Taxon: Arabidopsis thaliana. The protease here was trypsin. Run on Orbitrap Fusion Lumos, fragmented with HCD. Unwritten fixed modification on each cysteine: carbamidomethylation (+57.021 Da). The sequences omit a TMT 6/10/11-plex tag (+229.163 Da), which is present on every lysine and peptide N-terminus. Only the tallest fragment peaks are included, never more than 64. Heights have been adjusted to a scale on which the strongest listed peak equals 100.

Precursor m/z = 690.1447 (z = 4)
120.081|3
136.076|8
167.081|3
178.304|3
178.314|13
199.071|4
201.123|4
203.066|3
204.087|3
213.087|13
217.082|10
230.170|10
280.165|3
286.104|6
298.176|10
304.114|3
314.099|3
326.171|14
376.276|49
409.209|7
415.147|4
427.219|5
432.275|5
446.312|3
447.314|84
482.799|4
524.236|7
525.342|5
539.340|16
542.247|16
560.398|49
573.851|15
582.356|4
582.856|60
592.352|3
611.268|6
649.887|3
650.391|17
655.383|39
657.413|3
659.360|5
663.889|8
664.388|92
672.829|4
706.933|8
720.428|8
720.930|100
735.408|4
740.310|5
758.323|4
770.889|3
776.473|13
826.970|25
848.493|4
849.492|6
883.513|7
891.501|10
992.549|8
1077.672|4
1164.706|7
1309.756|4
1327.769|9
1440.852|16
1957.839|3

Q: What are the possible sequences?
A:
#1 KFETLSYLPDLTDSELAK - 0.99

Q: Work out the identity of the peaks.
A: 720.930 (b8^2), 664.388 (b7^2), 447.314 (y2), 582.856 (b6^2), 560.398 (y3), 376.276 (y1), 655.383 (b7-H2O^2), 826.970 (b10^2), 1440.852 (b8), 539.340 (b5^2), 542.247 (internal-PDLTD), 573.851 (b6-H2O^2), 326.171 (internal-LPD), 213.087 (internal-PD), 776.473 (y5), 230.170 (intact tag), 891.501 (y6), 217.082 (internal-TD), 1327.769 (b7), 136.076 (Y immonium), 992.549 (y7), 883.513 (b11^2), 1164.706 (b6), 286.104 (internal-TDS-H2O), 659.360 (y10^2), 432.275 (b3^2), 427.219 (internal-PDLT), 199.071 (internal-TD-H2O), 1309.756 (b7-H2O), 1077.672 (b5), 482.799 (b4^2), 201.123 (internal-LS), 304.114 (internal-TDS), 120.081 (F immonium), 203.066 (internal-DS)

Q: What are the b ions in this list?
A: b3, b4, b5, b6, b7, b8, b10 and b11.

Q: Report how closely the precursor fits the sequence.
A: Calculated m/z 690.1437 implies an error of +1.5 ppm.